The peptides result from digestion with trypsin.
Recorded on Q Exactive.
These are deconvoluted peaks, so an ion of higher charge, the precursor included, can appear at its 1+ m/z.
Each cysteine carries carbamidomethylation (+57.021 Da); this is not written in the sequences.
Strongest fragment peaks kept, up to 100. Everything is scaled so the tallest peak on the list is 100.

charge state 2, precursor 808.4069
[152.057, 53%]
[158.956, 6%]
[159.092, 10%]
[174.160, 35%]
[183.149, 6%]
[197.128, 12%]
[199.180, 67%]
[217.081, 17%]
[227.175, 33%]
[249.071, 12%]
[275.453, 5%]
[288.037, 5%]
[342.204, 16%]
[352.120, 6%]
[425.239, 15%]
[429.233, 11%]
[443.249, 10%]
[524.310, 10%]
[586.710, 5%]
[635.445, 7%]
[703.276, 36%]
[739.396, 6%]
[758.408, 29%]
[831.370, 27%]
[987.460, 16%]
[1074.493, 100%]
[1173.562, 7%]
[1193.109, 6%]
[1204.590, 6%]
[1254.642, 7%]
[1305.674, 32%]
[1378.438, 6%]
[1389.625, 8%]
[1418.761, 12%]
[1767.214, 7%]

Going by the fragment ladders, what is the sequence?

The precursor, m/z 808.4069 with charge state 2+, has neutral mass 1614.799 Da.

y ladder, read from the C-terminal end, beginning with water plus a proton (19.018):
y2 249.071: +230.053 = perhaps D + D
y(n) 703.276: +454.205 = residues left unassigned
y(n) 831.370: +128.094 = K
y(n) 987.460: +156.090 = tentatively R, or G + V, order unknown
y(n) 1074.493: +87.033 = S
y(n) 1173.562: +99.069 = V
y(n) 1389.625: +216.063 = tentatively D + T, or E + S, order unknown
The whole peptide (MH+) lies 226.18 above the last y ion, matching perhaps L/I + L/I

b ladder, starting at 1.007 for a proton, read from the N-terminus:
b2 227.175: +226.168 = perhaps L/I + L/I
b3 342.204: +115.029 = D
b4 443.249: +101.045 = T

Reading, N- to C-terminus: <226.168>DTVS<156.090>K<454.205><230.053> (unresolved stretches are given as masses).

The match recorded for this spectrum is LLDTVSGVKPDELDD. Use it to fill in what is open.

226.168: LL, 226.168 by calculation
156.090: GV, 156.090 by calculation
454.205: PDEL, 454.206 by calculation
230.053: DD, 230.054 by calculation
Peptide mass: 1614.799 Da (calculated).

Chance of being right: 99%
Assigned peaks: 199.180 is a2, 217.081 is int(DT), 227.175 is b2, 249.071 is y2, 342.204 is b3, 425.239 is b4-H2O, 429.233 is int(LDTV), 443.249 is b4, 524.310 is b5-H2O, 703.276 is y6, 831.370 is y7, 987.460 is y9, 1074.493 is y10, 1173.562 is y11, 1389.625 is y13